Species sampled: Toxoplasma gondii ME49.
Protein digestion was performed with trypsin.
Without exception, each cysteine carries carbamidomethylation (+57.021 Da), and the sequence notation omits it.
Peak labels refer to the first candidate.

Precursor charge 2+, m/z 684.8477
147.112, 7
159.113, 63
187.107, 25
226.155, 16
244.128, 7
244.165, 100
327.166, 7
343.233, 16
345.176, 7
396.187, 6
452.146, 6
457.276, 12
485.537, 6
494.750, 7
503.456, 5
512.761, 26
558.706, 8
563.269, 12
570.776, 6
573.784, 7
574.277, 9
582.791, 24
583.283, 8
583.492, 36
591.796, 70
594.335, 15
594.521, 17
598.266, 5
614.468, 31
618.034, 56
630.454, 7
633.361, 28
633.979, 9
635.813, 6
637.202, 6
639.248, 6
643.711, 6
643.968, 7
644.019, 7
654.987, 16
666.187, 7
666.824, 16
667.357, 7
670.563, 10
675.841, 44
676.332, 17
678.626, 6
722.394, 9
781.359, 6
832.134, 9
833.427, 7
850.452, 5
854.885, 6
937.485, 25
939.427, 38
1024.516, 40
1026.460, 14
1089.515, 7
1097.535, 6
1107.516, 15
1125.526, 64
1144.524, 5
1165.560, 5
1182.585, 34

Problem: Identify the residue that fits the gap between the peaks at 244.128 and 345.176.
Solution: The residue matching the gap of 101.048 is threonine (T), residue mass 101.048.

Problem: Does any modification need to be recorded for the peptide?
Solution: No.

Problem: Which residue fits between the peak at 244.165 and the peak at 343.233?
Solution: Subtraction gives 99.068, which matches the residue mass of valine (V) (99.068).

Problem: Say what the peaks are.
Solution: y(1) at 147.112 | y(2) at 244.165 | y(3) at 343.233 | y(4) at 457.276 | y(5) at 594.335 | y(6) at 722.394 | y(7) at 850.452 | y(8) at 937.485 | y(9) at 1024.516 | y(9)++ at 512.761 | y(11) at 1182.585 | y(11)++ at 591.796 | b(2) at 187.107 | b(3) at 244.128 | b(4) at 345.176 | b(10) at 1026.460 | b(11) at 1125.526 | b(11)++ at 563.269 | y(2)-H2O at 226.155 | y(7)-NH3 at 833.427 | y(11)-NH3 at 1165.560 | y(11)-H2O++ at 582.791 | y(11)-NH3++ at 583.283 | b(4)-H2O at 327.166 | b(11)-H2O at 1107.516 | a(2) at 159.113 | a(11) at 1097.535 | precursor-H2O++ at 675.841 | precursor-NH3++ at 676.332

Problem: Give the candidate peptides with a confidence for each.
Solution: SVGTSSQQHNVPK - very high

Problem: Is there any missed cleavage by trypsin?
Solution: None.

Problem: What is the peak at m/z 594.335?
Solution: The ion y(5) accounts for m/z 594.335: the last 5 residues (HNVPK), charge 1+.

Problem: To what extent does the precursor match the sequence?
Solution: The theoretical value, m/z 684.8469, yields a relative error of +1.1 ppm.